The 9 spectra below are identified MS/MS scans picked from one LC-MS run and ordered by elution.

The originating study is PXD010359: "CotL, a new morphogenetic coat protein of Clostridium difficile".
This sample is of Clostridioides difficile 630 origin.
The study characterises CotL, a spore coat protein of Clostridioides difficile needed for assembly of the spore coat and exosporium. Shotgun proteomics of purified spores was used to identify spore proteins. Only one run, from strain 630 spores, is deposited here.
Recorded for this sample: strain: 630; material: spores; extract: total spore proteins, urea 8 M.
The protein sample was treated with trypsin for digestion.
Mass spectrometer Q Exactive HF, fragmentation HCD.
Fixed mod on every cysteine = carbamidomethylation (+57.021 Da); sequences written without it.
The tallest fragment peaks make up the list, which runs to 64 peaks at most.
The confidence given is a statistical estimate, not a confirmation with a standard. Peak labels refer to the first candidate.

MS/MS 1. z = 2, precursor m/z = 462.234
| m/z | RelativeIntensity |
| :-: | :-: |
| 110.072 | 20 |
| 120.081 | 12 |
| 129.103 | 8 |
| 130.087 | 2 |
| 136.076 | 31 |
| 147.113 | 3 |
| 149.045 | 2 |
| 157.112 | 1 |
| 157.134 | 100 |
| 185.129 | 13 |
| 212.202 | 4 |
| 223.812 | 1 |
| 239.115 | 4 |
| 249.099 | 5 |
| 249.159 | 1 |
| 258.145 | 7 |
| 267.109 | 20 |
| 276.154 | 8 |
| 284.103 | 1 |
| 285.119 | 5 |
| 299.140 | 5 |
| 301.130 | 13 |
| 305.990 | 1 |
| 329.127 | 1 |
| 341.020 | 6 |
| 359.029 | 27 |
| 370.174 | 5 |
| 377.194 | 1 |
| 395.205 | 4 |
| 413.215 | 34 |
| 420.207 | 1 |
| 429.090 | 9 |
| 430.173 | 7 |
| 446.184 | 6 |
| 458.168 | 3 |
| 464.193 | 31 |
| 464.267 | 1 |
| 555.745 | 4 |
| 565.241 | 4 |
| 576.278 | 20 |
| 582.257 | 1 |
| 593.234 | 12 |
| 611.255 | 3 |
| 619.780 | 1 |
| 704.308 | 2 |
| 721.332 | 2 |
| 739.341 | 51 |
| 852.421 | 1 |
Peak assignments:
- y1, 147.113
- y2, 276.154
- y3, 413.215
- y4, 576.278
- y5, 739.341
- y5 2+, 370.174
- y6, 852.421
- b2, 185.129
- y1-H2O, 129.103
- y1-NH3, 130.087
- y2-H2O, 258.145
- y3-H2O, 395.205
- y5-H2O, 721.332
- a2, 157.134
- int HE-CO, 239.115
- int HE-H2O, 249.099
- int HE, 267.109
- int YH, 301.130
- int YHE, 430.173
- int YYH, 464.193
- int YYHE, 593.234
- H immonium, 110.072
- Y immonium, 136.076
Matches:
1) AIYYHEK (confidence 0.99)
Protein match: Glycosyl transferase, family 2 (CD630_33500, Q180J5); Position in protein: 328-334

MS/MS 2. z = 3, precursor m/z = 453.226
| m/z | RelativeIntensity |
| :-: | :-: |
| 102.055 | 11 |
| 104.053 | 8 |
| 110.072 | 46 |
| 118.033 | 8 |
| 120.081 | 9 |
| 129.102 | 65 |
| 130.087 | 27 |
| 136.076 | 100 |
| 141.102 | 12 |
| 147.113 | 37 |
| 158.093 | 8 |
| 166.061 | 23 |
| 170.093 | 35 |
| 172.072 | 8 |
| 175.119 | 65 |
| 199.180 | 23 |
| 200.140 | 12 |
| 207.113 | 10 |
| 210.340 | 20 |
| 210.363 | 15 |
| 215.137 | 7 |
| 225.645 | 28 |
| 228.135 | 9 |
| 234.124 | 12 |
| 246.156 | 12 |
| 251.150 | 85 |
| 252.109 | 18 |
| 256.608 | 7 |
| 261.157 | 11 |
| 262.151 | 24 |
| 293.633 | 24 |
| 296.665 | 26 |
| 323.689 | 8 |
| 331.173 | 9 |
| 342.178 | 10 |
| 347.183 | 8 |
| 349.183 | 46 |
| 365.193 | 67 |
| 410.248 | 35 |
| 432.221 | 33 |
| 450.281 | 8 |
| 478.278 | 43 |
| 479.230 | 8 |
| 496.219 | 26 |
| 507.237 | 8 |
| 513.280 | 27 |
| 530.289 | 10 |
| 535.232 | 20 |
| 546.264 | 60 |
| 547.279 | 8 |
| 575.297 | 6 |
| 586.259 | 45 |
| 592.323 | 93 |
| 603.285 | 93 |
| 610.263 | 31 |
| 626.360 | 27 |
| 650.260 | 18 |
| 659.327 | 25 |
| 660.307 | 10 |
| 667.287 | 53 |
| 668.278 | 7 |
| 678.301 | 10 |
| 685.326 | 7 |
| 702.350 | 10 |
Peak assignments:
- y1, 175.119
- y2, 262.151
- y3, 349.183
- y4, 496.219
- y5, 610.263
- y6, 667.287
- b2, 251.150
- b3, 365.193
- b4, 478.278
- b5, 592.323
- b5 2+, 296.665
- y1-NH3, 158.093
- y3-H2O, 331.173
- y4-CH4SO, 432.221
- y5-CH4SO, 546.264
- y6-CH4SO, 603.285
- y6-NH3, 650.260
- y7-CH4SO, 702.350
- b3-H2O, 347.183
- b5-NH3, 575.297
- a4, 450.281
- int NIN, 342.178
- M immonium, 104.053
- H immonium, 110.072
Matches:
1) IHNINVGNM(ox)SSR (confidence 0.99)
Protein match: PTS system, xyloside-specific IIB component (xynB, Q184Q6); Position in protein: 102-113

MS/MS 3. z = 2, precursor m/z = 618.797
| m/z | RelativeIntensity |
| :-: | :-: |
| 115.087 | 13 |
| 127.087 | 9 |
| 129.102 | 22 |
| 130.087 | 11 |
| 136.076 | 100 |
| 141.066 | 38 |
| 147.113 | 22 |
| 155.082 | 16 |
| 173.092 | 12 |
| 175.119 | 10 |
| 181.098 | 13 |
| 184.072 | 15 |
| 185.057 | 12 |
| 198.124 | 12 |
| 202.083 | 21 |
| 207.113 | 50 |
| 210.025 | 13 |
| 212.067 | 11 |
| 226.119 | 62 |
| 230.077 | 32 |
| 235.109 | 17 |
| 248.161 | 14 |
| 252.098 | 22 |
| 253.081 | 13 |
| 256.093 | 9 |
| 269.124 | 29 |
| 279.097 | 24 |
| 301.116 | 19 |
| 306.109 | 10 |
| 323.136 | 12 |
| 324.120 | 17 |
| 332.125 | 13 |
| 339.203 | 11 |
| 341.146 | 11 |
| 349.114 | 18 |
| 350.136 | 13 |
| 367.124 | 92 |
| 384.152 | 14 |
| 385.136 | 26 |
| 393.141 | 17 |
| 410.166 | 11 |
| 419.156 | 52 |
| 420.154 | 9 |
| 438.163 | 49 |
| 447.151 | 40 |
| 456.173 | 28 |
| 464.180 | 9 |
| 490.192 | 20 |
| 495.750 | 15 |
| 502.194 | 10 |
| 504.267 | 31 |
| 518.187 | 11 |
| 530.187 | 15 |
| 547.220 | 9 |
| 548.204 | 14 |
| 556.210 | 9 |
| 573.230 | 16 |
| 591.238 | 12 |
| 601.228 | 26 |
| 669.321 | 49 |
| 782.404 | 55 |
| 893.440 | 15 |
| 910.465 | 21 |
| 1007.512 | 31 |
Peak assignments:
- y1, 147.113
- y2, 248.161
- y6, 669.321
- y7, 782.404
- y8, 910.465
- y9, 1007.512
- y9 2+, 504.267
- b2, 230.077
- y1-H2O, 129.102
- y1-NH3, 130.087
- y8-NH3, 893.440
- y9-NH3 2+, 495.750
- b2-H2O, 212.067
- b4-NH3, 438.163
- a2, 202.083
- int PQI, 339.203
- int DPQ, 341.146
- Y immonium, 136.076
Matches:
1) NDPQISNGYTK (confidence 0.99)
Protein match: Spore coat assembly asparagine-rich protein (CD630_03110, Q18D54); Position in protein: 38-48

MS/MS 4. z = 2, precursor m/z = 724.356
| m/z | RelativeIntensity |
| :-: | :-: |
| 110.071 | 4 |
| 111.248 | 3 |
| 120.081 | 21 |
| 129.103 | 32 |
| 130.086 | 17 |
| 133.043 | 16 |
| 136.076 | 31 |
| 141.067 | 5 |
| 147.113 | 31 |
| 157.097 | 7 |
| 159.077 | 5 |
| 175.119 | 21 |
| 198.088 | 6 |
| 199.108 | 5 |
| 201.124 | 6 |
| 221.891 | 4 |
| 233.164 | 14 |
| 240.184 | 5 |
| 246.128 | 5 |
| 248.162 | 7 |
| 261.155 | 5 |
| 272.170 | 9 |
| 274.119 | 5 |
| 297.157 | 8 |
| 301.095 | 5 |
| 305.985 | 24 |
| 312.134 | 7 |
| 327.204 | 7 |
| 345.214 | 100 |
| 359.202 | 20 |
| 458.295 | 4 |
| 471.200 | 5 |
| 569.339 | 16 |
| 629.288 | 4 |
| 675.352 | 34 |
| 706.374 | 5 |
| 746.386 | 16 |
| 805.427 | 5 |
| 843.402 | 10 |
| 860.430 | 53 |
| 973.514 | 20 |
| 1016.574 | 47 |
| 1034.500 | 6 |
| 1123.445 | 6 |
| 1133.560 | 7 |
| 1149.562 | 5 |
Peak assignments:
- y1, 147.113
- y2, 248.162
- y3, 345.214
- y4, 458.295
- y6, 675.352
- y7, 746.386
- y8, 860.430
- y9, 973.514
- y10, 1133.560
- b2, 157.097
- y1-NH3, 130.086
- y3-H2O, 327.204
- y8-NH3, 843.402
- b4-H2O, 297.157
- a2, 129.103
- int GT-H2O, 141.067
- int GT, 159.077
- int PT, 199.108
- C(cam) immonium, 133.043
Matches:
1) VGGTCLNAGCIPTK (confidence 0.99)
Protein match: Dihydrolipoyl dehydrogenase (CD630_07230, Q189R5); Position in protein: 34-47

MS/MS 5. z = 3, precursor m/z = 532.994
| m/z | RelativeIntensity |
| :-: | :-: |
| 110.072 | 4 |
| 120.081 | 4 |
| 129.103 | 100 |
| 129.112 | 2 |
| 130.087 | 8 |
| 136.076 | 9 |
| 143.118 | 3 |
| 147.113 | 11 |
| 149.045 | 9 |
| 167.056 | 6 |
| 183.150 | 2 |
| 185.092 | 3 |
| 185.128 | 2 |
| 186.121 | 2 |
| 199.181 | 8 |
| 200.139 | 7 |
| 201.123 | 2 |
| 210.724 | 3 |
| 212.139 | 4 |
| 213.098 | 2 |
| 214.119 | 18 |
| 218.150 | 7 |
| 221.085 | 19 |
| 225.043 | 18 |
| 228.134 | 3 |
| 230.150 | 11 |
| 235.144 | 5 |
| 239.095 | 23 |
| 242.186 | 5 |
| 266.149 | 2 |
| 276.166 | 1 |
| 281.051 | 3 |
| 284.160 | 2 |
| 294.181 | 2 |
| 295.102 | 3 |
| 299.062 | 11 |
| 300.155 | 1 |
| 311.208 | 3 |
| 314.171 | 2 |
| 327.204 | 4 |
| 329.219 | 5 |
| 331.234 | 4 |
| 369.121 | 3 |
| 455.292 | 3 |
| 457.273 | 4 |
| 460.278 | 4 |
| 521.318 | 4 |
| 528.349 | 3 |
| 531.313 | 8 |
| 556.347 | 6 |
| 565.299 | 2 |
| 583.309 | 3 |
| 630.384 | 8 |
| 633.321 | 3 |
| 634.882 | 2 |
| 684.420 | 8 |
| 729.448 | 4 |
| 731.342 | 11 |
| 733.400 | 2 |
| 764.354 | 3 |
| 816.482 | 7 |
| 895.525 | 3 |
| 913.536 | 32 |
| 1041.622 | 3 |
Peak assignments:
- y1, 147.113
- y2, 218.150
- y3, 331.234
- y4, 460.278
- y5, 531.313
- y6, 630.384
- y7, 729.448
- y8, 816.482
- y9, 913.536
- y9 2+, 457.273
- y10, 1041.622
- y10 2+, 521.318
- y12 2+, 634.882
- y13 2+, 684.420
- b2, 230.150
- b3, 329.219
- b5, 556.347
- y1-H2O, 129.103
- y1-NH3, 130.087
- y2-H2O, 200.139
- y2-NH3, 201.123
- y9-H2O, 895.525
- b2-H2O, 212.139
- b3-H2O, 311.208
- a5, 528.349
- int PSV-H2O, 266.149
- int PSV, 284.160
- int VAE, 300.155
- int AEL, 314.171
- int VNI, 327.204
- int PSVVAE, 583.309
Matches:
1) TKVNIKPSVVAELAK (confidence 0.99)
Protein match: 4-hydroxy-tetrahydrodipicolinate synthase (dapA2, Q17ZW8); Position in protein: 140-154

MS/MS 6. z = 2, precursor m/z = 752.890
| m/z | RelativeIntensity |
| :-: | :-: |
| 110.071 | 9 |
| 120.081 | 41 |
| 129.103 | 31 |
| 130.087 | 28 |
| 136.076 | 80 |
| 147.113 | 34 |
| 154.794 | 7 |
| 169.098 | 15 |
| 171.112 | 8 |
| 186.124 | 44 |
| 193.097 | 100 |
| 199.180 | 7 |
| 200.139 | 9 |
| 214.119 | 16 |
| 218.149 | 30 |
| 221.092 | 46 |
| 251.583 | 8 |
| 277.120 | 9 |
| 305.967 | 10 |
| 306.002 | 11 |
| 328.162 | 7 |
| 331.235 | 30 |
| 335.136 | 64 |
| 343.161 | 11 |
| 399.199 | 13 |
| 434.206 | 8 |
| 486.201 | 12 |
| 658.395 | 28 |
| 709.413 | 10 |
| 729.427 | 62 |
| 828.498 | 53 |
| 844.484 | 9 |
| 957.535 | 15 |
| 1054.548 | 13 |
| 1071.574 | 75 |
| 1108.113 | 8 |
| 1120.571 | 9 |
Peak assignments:
- y1, 147.113
- y2, 218.149
- y3, 331.235
- y6, 658.395
- y7, 729.427
- y8, 828.498
- y9, 957.535
- y10, 1071.574
- b2, 221.092
- b3, 335.136
- b4, 434.206
- y1-H2O, 129.103
- y1-NH3, 130.087
- y2-H2O, 200.139
- y10-NH3, 1054.548
- a2, 193.097
- int VA, 171.112
- int NV-CO, 186.124
- int NV, 214.119
- int NVN, 328.162
- int VNE, 343.161
- int VANN, 399.199
- Y immonium, 136.076
Matches:
1) GYNVNEVANNVIAK (confidence 0.99)
Protein match: ABC-type transport system, permease (CD630_15270, Q18C46); Position in protein: 241-254

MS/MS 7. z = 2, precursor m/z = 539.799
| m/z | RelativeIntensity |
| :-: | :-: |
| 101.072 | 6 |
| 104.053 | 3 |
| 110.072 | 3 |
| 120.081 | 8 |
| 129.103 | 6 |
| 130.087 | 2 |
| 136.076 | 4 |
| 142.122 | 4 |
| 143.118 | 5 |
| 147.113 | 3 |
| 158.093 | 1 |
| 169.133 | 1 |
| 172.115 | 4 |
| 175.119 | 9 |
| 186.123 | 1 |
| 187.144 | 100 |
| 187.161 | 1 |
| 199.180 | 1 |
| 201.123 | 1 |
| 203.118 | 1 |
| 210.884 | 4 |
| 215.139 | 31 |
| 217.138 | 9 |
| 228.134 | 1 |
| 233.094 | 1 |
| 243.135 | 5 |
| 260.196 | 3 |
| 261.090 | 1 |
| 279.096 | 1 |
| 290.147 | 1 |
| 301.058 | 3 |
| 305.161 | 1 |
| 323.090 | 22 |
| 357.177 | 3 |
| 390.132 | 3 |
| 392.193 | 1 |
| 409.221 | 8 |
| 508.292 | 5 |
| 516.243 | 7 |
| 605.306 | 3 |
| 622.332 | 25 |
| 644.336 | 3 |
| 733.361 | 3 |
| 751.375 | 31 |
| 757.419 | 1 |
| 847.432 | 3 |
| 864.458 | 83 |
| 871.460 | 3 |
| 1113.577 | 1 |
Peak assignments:
- y1, 175.119
- y3, 409.221
- y4, 508.292
- y5, 622.332
- y6, 751.375
- y7, 864.458
- b2, 215.139
- y1-NH3, 158.093
- y2-NH3, 305.161
- y3-NH3, 392.193
- y5-NH3, 605.306
- y6-H2O, 733.361
- y7-NH3, 847.432
- a2, 187.144
- int LE, 243.135
- int LEN, 357.177
- F immonium, 120.081
Matches:
1) TILENVSFR (confidence 0.99)
Protein match: ABC-type transport system, ATP-binding protein (CD630_07850, Q189Y0); Position in protein: 15-23
Probable second peptide in the scan: MIMEELNLKPEDR [z=3] - y2 290.147, y4 516.243, y5 644.336, y6 757.419, y7 871.460

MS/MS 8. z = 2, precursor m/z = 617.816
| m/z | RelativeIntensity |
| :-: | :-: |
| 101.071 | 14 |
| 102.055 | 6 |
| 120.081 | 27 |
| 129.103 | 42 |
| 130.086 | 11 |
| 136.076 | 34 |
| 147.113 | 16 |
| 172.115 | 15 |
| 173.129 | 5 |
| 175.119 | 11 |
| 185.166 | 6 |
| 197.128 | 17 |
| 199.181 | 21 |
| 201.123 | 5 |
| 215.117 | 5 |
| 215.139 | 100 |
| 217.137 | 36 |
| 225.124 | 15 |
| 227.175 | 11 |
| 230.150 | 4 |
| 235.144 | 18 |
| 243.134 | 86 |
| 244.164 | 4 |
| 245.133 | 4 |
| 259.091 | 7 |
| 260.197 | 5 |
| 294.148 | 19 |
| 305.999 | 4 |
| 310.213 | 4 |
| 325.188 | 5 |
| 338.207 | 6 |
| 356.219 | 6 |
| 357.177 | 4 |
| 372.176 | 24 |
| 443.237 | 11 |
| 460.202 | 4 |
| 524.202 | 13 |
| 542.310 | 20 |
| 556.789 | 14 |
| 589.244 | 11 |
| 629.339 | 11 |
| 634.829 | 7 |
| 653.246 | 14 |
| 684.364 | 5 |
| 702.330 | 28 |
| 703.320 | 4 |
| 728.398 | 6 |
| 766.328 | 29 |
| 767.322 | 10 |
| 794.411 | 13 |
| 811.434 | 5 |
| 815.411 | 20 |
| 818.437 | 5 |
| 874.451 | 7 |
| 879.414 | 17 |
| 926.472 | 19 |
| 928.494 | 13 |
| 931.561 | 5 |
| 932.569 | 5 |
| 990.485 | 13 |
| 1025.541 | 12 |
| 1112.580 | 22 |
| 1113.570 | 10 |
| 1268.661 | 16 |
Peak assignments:
- y1, 147.113
- y2, 294.148
- y4, 524.202
- y5, 653.246
- y6, 766.328
- y7, 879.414
- b2, 243.134
- b3, 356.219
- y1-H2O, 129.103
- y1-NH3, 130.086
- y2-CH4SO, 230.150
- y4-CH4SO, 460.202
- y5-CH4SO, 589.244
- y6-CH4SO, 702.330
- y7-CH4SO, 815.411
- y8-CH4SO, 928.494
- b2-H2O, 225.124
- b3-H2O, 338.207
- a1, 102.055
- a2, 215.139
Matches:
1) ELIILEDDM(ox)K (confidence 0.99)
Protein match: Ferredoxin--NADP(+) reductase subunit alpha (CD630_15360, Q18C55); Position in protein: 145-154

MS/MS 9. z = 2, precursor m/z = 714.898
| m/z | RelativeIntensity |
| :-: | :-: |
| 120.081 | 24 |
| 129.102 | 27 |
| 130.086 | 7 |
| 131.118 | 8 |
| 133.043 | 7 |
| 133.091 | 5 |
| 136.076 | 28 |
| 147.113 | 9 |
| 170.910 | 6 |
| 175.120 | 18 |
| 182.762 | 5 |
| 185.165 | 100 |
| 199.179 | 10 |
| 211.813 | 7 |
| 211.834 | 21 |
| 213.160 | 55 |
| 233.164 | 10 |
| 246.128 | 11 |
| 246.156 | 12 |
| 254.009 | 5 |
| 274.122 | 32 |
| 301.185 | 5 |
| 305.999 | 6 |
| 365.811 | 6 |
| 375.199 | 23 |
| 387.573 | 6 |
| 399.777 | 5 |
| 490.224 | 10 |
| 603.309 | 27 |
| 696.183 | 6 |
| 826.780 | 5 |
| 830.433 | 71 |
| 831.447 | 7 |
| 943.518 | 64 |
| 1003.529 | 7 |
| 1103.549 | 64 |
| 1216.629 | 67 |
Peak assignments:
- y1, 175.120
- y2, 246.156
- y3, 375.199
- y4, 490.224
- y5, 603.309
- y7, 830.433
- y8, 943.518
- y9, 1103.549
- y10, 1216.629
- b2, 213.160
- a2, 185.165
- int LC-CO, 246.128
- int LC, 274.122
- C(cam) immonium, 133.043
Matches:
1) VILCINLIDEAR (confidence 0.99)
Protein match: Ferrous iron transport protein B (feoB, Q18C39); Position in protein: 133-144